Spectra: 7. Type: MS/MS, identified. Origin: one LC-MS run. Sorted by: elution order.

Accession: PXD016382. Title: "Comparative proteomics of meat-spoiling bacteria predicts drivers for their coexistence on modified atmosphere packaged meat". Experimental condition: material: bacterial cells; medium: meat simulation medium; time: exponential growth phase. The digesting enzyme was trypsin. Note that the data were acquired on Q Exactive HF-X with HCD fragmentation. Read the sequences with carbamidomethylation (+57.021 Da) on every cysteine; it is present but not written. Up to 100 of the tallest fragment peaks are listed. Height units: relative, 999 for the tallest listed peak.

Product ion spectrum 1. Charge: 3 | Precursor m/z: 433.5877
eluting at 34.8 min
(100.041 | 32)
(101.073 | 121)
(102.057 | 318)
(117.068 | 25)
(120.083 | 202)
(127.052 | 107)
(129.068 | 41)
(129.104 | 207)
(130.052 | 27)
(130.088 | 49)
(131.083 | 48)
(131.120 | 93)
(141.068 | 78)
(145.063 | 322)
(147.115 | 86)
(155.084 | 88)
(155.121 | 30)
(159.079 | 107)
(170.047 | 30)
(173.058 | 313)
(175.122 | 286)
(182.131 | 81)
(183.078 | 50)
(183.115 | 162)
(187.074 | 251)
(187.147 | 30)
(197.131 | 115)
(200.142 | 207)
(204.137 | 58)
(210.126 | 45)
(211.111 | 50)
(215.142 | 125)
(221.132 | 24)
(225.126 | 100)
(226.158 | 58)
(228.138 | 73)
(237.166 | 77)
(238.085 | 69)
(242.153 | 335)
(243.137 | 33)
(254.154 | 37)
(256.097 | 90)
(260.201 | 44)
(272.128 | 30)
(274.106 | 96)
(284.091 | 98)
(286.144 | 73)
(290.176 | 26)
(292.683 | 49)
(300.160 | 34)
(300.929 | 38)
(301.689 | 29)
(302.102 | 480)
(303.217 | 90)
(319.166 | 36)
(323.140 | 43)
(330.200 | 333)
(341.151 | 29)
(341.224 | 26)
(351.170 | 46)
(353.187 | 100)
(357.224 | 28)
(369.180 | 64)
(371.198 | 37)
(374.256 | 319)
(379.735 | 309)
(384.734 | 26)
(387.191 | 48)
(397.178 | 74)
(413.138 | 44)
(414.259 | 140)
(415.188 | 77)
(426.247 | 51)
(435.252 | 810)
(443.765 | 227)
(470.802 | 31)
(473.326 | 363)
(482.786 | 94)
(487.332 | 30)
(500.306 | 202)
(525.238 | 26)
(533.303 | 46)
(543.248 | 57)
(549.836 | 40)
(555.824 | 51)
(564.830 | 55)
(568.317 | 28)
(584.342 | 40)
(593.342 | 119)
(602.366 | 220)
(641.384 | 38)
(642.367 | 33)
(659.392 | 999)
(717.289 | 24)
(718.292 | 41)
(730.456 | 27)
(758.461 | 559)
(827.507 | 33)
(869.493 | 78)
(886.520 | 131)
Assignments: 147.12 = y1, 260.20 = y2, 487.33 = y5, 602.37 = y6, 730.46 = y7, 827.51 = y8, 414.26 = y8++, 470.80 = y9++, 549.84 = y11++, 129.10 = y1-H2O, 130.09 = y1-NH3, 357.22 = y7-NH3++, 183.08 = b2-H2O, 341.15 = b4-H2O, 568.32 = b12-NH3++, 102.06 = a1
Interpretation: EAGTLPKN[Deamidated]GAVLK
Match confidence: 90%
Other possibilities: n/a
Modified residues: deamidation on N8
Taxon: Carnobacterium divergens

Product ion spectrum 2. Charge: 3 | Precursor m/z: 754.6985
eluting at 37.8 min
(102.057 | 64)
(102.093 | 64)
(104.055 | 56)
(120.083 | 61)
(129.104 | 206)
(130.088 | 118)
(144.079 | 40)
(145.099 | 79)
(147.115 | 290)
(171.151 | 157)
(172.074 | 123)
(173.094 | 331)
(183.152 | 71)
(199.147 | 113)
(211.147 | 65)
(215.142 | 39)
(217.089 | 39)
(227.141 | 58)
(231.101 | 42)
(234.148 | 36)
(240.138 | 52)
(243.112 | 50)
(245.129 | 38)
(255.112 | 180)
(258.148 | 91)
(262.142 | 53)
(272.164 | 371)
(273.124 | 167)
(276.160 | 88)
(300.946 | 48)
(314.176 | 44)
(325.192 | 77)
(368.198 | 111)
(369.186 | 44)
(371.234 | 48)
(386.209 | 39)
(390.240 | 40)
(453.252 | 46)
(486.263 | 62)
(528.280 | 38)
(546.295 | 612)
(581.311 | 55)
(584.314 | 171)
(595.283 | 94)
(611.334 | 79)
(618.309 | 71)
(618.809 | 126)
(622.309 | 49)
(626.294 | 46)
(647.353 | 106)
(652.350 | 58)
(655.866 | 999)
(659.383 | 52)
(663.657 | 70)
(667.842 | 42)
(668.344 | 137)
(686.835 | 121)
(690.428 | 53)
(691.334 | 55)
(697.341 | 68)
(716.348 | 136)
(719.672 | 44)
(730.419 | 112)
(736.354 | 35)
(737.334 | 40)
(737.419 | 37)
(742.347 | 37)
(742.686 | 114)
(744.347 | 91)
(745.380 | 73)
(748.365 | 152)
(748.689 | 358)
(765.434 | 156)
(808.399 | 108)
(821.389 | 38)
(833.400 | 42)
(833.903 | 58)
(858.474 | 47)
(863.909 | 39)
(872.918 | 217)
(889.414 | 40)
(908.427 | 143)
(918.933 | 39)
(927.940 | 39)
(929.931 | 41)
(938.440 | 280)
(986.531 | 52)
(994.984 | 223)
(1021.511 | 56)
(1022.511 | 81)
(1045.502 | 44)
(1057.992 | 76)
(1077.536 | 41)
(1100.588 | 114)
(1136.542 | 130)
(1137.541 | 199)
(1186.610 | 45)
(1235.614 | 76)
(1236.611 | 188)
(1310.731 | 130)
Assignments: 147.12 = y1, 276.16 = y2, 595.28 = y5, 622.31 = y10++, 686.84 = y11++, 744.35 = y12++, 808.40 = y13++, 872.92 = y14++, 938.44 = y15++, 994.98 = y16++, 663.66 = y16+++, 1045.50 = y17++, 697.34 = y17+++, 716.35 = y18+++, 172.07 = b2, 273.12 = b3, 386.21 = b4, 889.41 = b8, 833.90 = b14++, 927.94 = b16++, 1057.99 = b18++, 129.10 = y1-H2O, 130.09 = y1-NH3, 258.15 = y2-H2O, 863.91 = y14-H2O++, 929.93 = y15-NH3++, 255.11 = b3-H2O, 368.20 = b4-H2O, 369.19 = b4-NH3, 918.93 = b16-H2O++, 144.08 = a2, 245.13 = a3, 748.37 = precursor-H2O+++, 748.69 = precursor-NH3+++, 272.16 = int GTL, 102.06 = immonium E, 104.06 = immonium M
Interpretation: NGTLMEKDETIRYDTSMEK selected as M+1
Match confidence: 99%
Other possibilities: n/a
Modified residues: none

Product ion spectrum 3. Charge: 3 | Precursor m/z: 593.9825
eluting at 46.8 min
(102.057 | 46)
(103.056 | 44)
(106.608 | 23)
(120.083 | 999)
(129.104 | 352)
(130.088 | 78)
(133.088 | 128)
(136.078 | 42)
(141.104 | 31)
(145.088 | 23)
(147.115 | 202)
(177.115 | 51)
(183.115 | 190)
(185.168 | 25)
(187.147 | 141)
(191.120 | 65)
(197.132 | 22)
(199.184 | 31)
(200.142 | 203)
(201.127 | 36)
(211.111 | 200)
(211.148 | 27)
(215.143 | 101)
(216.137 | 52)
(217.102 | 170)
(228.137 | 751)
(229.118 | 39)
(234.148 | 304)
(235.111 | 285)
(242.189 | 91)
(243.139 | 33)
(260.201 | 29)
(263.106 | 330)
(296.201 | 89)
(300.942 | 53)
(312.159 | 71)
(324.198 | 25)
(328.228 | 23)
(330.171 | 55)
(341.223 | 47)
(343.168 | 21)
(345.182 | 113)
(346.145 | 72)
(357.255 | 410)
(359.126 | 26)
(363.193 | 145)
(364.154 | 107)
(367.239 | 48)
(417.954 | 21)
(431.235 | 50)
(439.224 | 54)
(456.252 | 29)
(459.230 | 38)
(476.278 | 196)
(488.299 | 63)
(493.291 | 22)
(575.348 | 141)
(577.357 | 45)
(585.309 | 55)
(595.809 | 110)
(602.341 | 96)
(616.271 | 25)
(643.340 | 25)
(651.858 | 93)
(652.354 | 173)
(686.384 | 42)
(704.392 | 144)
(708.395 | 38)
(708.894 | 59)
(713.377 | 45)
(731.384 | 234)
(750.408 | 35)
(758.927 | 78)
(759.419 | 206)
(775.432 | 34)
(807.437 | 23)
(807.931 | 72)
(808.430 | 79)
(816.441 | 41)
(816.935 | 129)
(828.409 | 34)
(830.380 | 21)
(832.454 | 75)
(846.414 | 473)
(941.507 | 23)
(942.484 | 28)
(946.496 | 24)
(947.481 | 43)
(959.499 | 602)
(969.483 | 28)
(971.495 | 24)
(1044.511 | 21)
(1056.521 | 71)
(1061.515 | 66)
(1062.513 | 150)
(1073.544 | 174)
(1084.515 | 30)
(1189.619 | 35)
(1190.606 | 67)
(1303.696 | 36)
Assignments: 147.12 = y1, 234.15 = y2, 363.19 = y3, 476.28 = y4, 575.35 = y5, 704.39 = y6, 775.43 = y7, 832.45 = y8, 947.48 = y9, 1062.51 = y10, 1190.61 = y11, 595.81 = y11++, 1303.70 = y12, 652.35 = y12++, 708.89 = y13++, 759.42 = y14++, 816.94 = y15++, 263.11 = b2, 364.15 = b3, 129.10 = y1-H2O, 130.09 = y1-NH3, 216.14 = y2-H2O, 345.18 = y3-H2O, 686.38 = y6-H2O, 643.34 = y12-H2O++, 750.41 = y14-H2O++, 807.93 = y15-H2O++, 346.15 = b3-H2O, 459.23 = b4-H2O, 235.11 = a2, 312.16 = int DTI-H2O, 328.23 = int TIL, 330.17 = int DTI, 359.13 = int DN[Deamidated]GA, 102.06 = immonium E, 120.08 = immonium F, 808.43 = y15-H2O++ M+1
Interpretation: FDTILKDN[Deamidated]GAEVIESK
Match confidence: 98%
Other possibilities: n/a
Modified residues: deamidation on N8
Taxon: Carnobacterium divergens

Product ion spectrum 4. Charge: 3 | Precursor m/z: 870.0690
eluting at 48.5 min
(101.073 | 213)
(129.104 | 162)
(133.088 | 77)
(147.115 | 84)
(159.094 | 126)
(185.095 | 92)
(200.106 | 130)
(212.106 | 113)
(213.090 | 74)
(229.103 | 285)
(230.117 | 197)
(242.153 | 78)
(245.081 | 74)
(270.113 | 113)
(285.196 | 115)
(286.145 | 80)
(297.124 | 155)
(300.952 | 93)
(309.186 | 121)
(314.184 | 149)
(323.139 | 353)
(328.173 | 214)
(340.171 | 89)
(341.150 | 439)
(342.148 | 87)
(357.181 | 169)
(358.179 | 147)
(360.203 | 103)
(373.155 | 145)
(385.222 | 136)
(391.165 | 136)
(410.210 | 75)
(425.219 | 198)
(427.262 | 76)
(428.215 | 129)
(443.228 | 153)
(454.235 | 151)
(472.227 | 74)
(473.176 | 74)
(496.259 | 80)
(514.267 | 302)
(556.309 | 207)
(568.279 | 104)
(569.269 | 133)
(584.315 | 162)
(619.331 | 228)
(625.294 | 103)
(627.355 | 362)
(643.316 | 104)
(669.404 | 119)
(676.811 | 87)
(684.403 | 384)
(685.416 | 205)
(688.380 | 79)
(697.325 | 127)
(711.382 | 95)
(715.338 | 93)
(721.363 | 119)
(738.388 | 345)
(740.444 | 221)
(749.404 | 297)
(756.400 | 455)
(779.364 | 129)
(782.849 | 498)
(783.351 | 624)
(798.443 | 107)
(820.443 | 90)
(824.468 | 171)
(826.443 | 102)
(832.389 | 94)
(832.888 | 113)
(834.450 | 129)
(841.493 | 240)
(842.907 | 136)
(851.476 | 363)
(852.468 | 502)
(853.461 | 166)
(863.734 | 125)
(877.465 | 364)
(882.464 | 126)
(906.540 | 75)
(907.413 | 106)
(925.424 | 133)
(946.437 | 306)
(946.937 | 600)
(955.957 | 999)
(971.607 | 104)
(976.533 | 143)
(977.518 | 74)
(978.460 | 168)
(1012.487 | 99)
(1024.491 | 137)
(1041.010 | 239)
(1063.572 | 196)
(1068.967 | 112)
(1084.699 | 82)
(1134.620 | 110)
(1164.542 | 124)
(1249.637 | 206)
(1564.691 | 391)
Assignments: 147.12 = y1, 619.33 = y5, 779.36 = y6, 907.41 = y7, 978.46 = y8, 1164.54 = y9, 676.81 = y11++, 1564.69 = y13, 782.85 = y13++, 832.39 = y14++, 946.44 = y16++, 230.12 = b2, 358.18 = b3, 715.34 = b6, 129.10 = y1-H2O, 212.11 = b2-H2O, 213.09 = b2-NH3, 340.17 = b3-H2O, 341.15 = b3-NH3, 454.24 = b4-NH3, 568.28 = b5-H2O, 569.27 = b5-NH3, 697.33 = b6-H2O, 925.42 = b8-H2O, 1024.49 = b9-H2O, 101.07 = a1, 863.73 = precursor-NH3+++, 270.11 = int PDG, 328.17 = int PMV, 357.18 = int QLD, 473.18 = int DEPM, 159.09 = immonium W, 783.35 = y13++ M+1, 832.89 = y14++ M+1, 946.94 = y16++ M+1
Interpretation: QTQLDEPMVPDGMWAQCPSCKK selected as M+2
Match confidence: 99%
Other possibilities: n/a
Modified residues: only the fixed ones
Taxon: Carnobacterium divergens

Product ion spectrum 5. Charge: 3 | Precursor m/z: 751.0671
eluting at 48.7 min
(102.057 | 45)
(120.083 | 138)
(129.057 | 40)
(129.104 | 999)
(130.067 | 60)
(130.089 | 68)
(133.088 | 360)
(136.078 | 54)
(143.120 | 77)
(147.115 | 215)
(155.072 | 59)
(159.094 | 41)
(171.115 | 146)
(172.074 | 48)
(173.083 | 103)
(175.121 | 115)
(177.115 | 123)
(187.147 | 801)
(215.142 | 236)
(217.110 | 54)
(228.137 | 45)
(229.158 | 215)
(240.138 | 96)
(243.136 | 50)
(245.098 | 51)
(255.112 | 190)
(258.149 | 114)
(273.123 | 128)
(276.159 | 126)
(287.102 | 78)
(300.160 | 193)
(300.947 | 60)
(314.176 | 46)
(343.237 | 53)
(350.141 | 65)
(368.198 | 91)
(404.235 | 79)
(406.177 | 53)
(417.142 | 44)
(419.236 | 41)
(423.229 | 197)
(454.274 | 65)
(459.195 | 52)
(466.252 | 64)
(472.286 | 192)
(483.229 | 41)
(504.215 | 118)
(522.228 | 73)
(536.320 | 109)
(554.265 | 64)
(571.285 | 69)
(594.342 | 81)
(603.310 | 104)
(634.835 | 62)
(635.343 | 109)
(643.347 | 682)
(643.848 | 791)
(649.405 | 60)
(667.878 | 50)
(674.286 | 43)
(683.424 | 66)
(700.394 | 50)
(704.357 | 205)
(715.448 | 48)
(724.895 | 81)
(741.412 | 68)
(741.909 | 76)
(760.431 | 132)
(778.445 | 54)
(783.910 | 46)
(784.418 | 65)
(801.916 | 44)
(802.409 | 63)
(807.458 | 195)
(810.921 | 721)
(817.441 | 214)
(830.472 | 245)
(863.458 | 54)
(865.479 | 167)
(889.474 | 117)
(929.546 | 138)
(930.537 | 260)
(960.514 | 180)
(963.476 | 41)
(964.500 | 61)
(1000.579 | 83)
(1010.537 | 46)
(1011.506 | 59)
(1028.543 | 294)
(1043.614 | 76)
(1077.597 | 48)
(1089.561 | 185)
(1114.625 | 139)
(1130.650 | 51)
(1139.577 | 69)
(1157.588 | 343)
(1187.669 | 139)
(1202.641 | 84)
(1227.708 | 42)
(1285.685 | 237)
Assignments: 175.12 = y1, 466.25 = y3, 603.31 = y4, 704.36 = y5, 817.44 = y6, 930.54 = y7, 1043.61 = y8, 1130.65 = y9, 1187.67 = y10, 594.34 = y10++, 667.88 = y11++, 724.90 = y12++, 810.92 = y14++, 801.92 = y14-H2O++, 802.41 = y14-NH3++, 129.10 = a2, 240.14 = int GSL-H2O, 258.15 = int GSL, 287.10 = int GDN, 406.18 = int NFGS, 120.08 = immonium F, 136.08 = immonium Y
Interpretation: GVNAMRGDNFGSLIITHYQR selected as M+2
Match confidence: 85%
Other possibilities: GVN[Deamidated]AMRGDNFGSLIITHYQR selected as M+1, 5%
Modified residues: none

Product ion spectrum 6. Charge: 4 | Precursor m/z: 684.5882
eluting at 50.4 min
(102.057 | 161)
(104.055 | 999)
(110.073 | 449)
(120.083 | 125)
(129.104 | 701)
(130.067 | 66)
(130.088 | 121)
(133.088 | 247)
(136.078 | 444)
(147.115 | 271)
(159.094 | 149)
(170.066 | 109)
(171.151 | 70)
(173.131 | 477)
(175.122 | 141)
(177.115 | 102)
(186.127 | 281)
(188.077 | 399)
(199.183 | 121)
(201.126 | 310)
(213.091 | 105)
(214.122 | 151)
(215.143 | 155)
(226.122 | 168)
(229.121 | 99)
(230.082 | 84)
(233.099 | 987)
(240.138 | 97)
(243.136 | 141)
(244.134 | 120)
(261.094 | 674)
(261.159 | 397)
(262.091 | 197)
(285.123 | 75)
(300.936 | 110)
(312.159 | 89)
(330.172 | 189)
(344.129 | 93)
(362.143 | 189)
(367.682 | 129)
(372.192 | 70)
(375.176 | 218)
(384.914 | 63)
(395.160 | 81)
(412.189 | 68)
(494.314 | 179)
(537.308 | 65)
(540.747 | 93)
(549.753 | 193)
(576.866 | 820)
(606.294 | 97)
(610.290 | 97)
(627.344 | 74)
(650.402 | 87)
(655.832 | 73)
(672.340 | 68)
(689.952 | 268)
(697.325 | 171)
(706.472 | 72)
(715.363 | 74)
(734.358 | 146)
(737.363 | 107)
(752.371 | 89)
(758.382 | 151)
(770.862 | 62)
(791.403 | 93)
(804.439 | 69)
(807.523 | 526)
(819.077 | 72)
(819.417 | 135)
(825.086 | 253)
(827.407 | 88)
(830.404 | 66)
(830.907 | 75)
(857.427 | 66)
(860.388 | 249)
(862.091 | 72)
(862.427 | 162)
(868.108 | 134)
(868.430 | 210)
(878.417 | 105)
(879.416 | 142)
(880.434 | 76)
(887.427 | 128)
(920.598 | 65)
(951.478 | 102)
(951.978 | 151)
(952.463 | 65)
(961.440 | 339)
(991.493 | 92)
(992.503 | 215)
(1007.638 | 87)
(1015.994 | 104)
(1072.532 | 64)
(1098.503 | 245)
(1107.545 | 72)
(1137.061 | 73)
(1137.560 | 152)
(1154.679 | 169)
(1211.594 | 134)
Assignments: 147.12 = y1, 261.16 = y2, 610.29 = y5, 697.33 = y6, 860.39 = y7, 961.44 = y8, 1098.50 = y9, 549.75 = y9++, 1211.59 = y10, 606.29 = y10++, 655.83 = y11++, 737.36 = y12++, 830.40 = y13++, 887.43 = y14++, 951.48 = y15++, 1015.99 = y16++, 1072.53 = y17++, 715.36 = y17+++, 1137.06 = y18++, 758.38 = y18+++, 791.40 = y19+++, 825.09 = y20+++, 868.11 = y21+++, 261.09 = b2, 362.14 = b3, 129.10 = y1-H2O, 130.09 = y1-NH3, 244.13 = y2-NH3, 372.19 = y3-H2O, 540.75 = y9-H2O++, 878.42 = y14-H2O++, 344.13 = b3-H2O, 233.10 = a2, 173.13 = int TV-CO, 201.13 = int TV, 215.14 = int EL-CO, 229.12 = int VE, 243.14 = int EL, 312.16 = int ETV-H2O, 330.17 = int ETV, 102.06 = immonium E, 104.06 = immonium M, 110.07 = immonium H, 136.08 = immonium Y, 159.09 = immonium W, 830.91 = y13++ M+1, 951.98 = y15++ M+1, 1137.56 = y18++ M+1
Interpretation: METVELEKNWYVLHTYSGYENK selected as M+2
Match confidence: 99%
Other possibilities: n/a
Modified residues: none
Taxon: Carnobacterium divergens

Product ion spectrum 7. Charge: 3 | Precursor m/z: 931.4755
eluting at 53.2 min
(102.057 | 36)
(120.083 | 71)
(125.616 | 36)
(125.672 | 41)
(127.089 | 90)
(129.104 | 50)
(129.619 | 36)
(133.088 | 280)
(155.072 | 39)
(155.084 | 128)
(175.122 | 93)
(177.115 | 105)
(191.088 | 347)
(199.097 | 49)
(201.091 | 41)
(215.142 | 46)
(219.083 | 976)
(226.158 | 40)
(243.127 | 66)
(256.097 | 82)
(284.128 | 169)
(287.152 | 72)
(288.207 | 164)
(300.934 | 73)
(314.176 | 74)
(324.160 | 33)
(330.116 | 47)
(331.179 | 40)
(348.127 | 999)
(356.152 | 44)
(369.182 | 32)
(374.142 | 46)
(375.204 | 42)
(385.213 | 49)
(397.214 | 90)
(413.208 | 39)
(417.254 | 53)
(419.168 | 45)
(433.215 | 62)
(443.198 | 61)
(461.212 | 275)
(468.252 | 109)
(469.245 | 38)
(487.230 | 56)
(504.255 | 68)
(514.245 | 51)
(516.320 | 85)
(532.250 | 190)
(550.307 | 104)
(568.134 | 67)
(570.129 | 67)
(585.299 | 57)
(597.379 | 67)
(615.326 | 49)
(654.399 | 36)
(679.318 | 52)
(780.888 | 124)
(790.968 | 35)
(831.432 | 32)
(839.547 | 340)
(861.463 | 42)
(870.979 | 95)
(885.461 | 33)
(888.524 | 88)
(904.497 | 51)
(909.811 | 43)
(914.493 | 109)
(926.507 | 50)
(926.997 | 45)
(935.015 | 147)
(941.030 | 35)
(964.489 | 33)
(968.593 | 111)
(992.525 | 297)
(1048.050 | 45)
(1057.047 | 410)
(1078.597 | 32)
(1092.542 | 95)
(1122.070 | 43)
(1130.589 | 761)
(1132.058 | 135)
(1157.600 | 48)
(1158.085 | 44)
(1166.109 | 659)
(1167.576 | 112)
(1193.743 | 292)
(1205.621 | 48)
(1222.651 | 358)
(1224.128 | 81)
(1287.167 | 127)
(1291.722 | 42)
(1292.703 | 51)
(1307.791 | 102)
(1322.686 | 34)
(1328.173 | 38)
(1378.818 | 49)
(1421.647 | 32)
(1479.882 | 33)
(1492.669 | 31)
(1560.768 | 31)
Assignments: 175.12 = y1, 288.21 = y2, 417.25 = y3, 516.32 = y4, 839.55 = y7, 968.59 = y8, 1193.74 = y10, 597.38 = y10++, 1307.79 = y11, 654.40 = y11++, 1378.82 = y12, 1479.88 = y13, 790.97 = y14++, 870.98 = y15++, 935.02 = y16++, 992.53 = y17++, 1057.05 = y18++, 1130.59 = y19++, 1166.11 = y20++, 1222.65 = y21++, 1287.17 = y22++, 1322.69 = y23++, 219.08 = b2, 348.13 = b3, 461.21 = b4, 532.25 = b5, 679.32 = b6, 926.51 = y16-NH3++, 1048.05 = y18-H2O++, 1122.07 = y19-NH3++, 1157.60 = y20-NH3++, 155.08 = b2-CH4SO, 284.13 = b3-CH4SO, 330.12 = b3-H2O, 397.21 = b4-CH4SO, 443.20 = b4-H2O, 468.25 = b5-CH4SO, 514.25 = b5-H2O, 615.33 = b6-CH4SO, 191.09 = a2, 433.22 = a4, 504.26 = a5, 909.81 = precursor-CH4SO+++, 201.09 = int AE, 226.16 = int PK, 314.18 = int AEL, 385.21 = int AELA, 469.25 = int NPKE, 102.06 = immonium E, 120.08 = immonium F
Interpretation: M[Oxidation]AELAFEDQCTTANPKEPLIVELR selected as M+1
Match confidence: 99%
Other possibilities: n/a
Modified residues: oxidation on M1